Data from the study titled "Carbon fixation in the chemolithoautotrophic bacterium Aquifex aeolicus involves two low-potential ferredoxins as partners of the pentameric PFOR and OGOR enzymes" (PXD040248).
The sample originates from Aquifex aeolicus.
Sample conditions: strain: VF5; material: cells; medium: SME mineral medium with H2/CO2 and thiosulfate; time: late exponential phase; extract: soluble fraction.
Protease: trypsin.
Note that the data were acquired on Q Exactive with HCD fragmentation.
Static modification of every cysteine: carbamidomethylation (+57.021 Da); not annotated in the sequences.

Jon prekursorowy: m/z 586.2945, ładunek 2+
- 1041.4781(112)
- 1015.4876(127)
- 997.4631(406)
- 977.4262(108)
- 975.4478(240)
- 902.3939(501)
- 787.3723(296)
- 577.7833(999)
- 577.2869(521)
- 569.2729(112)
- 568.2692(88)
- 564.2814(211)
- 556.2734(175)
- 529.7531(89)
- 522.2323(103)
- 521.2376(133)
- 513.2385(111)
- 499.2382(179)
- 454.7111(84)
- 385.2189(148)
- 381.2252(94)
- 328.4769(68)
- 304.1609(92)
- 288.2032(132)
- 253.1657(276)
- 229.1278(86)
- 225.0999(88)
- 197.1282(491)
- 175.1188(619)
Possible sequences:
- IRDTASSHER [99%]
Chemical formula: C46H78N18O18 | Mass error: +0.3 ppm | Explained intensity: 67% | Bond coverage: 5 of 9 | Protein: ATP-dependent 6-phosphofructokinase (pfkA, O67605) | Measured neutral mass: 1170.574 Da | Order taken from the database: T4-H8
Fragment ions: 577.7833 precursor-NH3++, 175.1188 y_1, 577.2869 precursor-H2O++, 902.3939 y_8, 997.4631 b_9, 787.3723 y_7, 253.1657 b_2-NH3, 499.2382 b_9++, 385.2189 b_3, 521.2376 y_9-NH3++, 1041.4781 y_9-NH3, 304.1609 y_2, 529.7531 y_9++, 225.0999 SH internal